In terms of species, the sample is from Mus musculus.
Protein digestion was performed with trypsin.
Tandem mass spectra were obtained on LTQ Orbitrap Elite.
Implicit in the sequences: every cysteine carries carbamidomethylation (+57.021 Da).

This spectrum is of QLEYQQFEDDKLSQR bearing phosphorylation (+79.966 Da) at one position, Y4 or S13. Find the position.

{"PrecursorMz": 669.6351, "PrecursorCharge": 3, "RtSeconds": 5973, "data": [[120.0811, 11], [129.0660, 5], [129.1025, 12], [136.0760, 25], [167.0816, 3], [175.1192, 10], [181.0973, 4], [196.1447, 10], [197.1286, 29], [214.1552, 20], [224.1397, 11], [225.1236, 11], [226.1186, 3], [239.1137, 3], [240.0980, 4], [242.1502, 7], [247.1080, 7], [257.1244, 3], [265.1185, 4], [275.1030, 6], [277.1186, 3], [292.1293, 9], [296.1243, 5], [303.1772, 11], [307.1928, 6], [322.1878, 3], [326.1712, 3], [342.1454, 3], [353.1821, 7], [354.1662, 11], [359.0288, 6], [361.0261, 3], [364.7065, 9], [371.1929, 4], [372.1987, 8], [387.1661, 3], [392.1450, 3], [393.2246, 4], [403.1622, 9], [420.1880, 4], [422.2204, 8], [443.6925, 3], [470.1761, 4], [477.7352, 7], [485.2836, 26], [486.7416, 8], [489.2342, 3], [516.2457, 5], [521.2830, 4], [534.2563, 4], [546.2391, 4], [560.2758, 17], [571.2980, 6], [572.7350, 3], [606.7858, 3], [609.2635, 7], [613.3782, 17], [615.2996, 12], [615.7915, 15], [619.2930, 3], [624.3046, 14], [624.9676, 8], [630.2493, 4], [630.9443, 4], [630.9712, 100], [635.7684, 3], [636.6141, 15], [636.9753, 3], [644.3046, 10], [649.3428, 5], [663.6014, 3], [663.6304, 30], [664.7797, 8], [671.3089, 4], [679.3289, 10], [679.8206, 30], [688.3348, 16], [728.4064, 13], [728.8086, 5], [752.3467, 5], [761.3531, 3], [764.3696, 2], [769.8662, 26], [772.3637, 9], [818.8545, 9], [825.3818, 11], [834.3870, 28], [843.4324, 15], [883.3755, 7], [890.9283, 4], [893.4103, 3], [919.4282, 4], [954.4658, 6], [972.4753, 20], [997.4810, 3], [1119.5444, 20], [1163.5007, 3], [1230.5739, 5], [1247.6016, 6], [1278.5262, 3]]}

Site: S13. Peptide: QLEYQQFEDDKLS(ph)QR. The signal assigned to y3 at 470.1761, b4 at 534.2563 and y9++ at 609.2635 is compatible with S13 and not with Y4.

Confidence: near certain, 99%
Fragment matches:
175.1192 y1
303.1772 y2
470.1761 y3
609.2635 y9++
818.8545 y12++
546.2391 y12+++
883.3755 y13++
242.1502 b2
371.1929 b3
534.2563 b4
372.1987 y3-H3PO4
485.2836 y4-H3PO4
613.3782 y5-H3PO4
307.1928 y5-H3PO4++
728.4064 y6-H3PO4
364.7065 y6-H3PO4++
843.4324 y7-H3PO4
422.2204 y7-H3PO4++
972.4753 y8-H3PO4
486.7416 y8-H3PO4++
1119.5444 y9-H3PO4
560.2758 y9-H3PO4++
1247.6016 y10-H3PO4
624.3046 y10-H3PO4++
664.7797 y10-NH3++
688.3348 y11-H3PO4++
728.8086 y11-NH3++
769.8662 y12-H3PO4++
834.3870 y13-H3PO4++
890.9283 y14-H3PO4++
224.1397 b2-H2O
225.1236 b2-NH3
353.1821 b3-H2O
354.1662 b3-NH3
516.2457 b4-H2O
644.3046 b5-H2O
772.3637 b6-H2O
919.4282 b7-H2O
1163.5007 b9-H2O
1278.5262 b10-H2O
214.1552 a2
636.9753 prec-H3PO4+++
663.6304 prec-H2O+++
257.1244 int QQ
277.1186 int FE
292.1293 int YQ
392.1450 int FED
420.1880 int YQQ
120.0811 Imm-F
136.0760 Imm-Y